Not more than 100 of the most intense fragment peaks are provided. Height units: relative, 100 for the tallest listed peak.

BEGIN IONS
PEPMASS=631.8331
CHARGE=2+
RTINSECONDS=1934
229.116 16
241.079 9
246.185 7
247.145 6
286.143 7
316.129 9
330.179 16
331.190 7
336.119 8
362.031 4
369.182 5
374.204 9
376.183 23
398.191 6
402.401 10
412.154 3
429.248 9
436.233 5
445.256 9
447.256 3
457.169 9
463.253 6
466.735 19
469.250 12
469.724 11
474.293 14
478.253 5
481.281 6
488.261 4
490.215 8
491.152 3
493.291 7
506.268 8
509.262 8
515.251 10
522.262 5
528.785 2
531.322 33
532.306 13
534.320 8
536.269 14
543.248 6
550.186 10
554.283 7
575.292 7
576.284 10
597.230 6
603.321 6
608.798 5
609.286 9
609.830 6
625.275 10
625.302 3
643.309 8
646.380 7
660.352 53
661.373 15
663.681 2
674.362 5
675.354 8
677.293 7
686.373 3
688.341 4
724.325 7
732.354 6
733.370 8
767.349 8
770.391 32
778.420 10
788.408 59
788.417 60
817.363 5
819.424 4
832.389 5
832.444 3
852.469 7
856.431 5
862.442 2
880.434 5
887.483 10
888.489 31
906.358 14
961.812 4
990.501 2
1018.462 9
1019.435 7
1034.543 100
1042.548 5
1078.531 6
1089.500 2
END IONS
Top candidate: EVFVQEGDIVK
Confidence: 99%
Modified residues: none
Formula: C57H91N13O19
Calculated monoisotopic mass: 1261.6554 Da
Error: -3.0 ppm
Bonds covered: 7 of 10
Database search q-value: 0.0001
From protein: Multidrug resistance efflux pump (CCNA_02174, A0A0H3CA08)
Position in protein: 77-87
Stretches of unproven order: E1-V2, D8-I9, V10-K11
Matched peaks:
mz,ion
1034.543,y(9)
788.417,y(7)
660.352,y(6)
531.322,y(5)
770.391,y(7)-H2O
376.183,b(3)
229.116,b(2)
474.293,y(4)
887.483,y(8)
509.262,y(9)-NH3 2+
246.185,y(2)
603.321,b(5)
732.354,b(6)

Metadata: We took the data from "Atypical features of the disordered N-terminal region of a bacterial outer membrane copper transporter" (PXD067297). The biological material was derived from Caulobacter vibrioides NA1000. enzyme=trypsin. The experiment used timsTOF Pro as its mass spectrometer.